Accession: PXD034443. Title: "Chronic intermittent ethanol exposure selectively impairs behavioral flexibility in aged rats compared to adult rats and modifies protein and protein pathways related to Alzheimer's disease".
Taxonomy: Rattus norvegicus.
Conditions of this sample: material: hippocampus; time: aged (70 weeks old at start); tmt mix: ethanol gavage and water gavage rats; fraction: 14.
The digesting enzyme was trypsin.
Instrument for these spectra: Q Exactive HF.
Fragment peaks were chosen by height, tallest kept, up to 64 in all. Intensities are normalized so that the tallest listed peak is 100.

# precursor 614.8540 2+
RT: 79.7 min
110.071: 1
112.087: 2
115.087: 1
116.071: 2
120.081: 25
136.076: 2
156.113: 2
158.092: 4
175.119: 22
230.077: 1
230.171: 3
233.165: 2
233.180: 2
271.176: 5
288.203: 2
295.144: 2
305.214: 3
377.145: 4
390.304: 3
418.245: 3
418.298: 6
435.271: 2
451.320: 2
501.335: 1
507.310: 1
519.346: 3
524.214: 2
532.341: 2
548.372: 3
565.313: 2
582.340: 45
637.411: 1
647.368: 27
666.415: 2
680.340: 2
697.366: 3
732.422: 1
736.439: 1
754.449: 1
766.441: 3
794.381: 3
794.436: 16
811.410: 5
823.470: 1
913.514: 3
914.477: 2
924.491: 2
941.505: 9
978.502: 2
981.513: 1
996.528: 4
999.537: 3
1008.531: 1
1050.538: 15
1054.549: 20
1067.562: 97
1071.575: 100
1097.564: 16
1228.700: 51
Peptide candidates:
#1 [+304.2071]-INDFFLR 99%
Chemical formula: C52[13C]7H90N12[15N]2O14
Intensity explained: 46%
Backbone bonds with an ion: 6 of 6
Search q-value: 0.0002
Source protein: Inositol 1,4,5-trisphosphate-gated calcium channel ITPR1 (Itpr1, P29994)
Location: 2240-2246
Protein's organism: Rattus norvegicus
Neutral mass: 1227.693 Da
Residues whose order the peaks leave open: none
Interpreted peaks:
112.087,immonium R-17
120.081,immonium F
158.092,y1-17
175.119,y1
271.176,y2-17
288.203,y2
305.214,tag ion
377.145,int. NDF
390.304,a1
418.245,y3-17
418.298,b1
435.271,y3
524.214,int. NDFF
532.341,b2
565.313,y4-17
582.340,y4
647.368,b3
680.340,y5-17
697.366,y5
766.441,a4
794.381,y6-17
794.436,b4
811.410,y6
913.514,a5
941.505,b5
1228.700,prec